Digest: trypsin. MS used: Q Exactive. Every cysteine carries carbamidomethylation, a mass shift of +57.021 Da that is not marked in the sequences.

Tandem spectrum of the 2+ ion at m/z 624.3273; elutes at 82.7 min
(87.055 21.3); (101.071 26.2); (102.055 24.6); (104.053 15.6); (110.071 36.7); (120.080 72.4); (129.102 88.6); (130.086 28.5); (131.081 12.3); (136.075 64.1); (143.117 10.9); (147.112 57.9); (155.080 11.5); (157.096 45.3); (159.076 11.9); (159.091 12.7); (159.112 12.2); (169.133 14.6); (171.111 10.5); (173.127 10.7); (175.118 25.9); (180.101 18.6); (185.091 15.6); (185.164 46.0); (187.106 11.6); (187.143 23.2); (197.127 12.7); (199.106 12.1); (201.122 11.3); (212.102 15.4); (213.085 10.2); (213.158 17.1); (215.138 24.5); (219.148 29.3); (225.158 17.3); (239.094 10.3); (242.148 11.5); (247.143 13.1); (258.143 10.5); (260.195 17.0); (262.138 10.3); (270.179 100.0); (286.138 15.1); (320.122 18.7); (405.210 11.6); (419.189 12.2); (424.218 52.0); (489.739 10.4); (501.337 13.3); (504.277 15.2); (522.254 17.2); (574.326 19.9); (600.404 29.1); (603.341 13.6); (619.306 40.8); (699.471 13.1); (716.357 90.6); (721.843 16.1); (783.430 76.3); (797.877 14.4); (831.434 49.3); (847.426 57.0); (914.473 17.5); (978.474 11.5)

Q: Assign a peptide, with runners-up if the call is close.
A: {"GVLMPM(+15.99)VETVR": 0.95}

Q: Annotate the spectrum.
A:
102.06,imm E
104.05,imm M
129.10,a2
157.10,b2
175.12,y1
270.18,b3
424.22,y7^2+
489.74,y8^2+
504.28,y4
603.34,y5
783.43,y7-CH4SO
847.43,y7
914.47,y8-CH4SO
978.47,y8

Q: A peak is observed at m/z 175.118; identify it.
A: The peak at m/z 175.118 is y1: the last residue (R), charge 1+.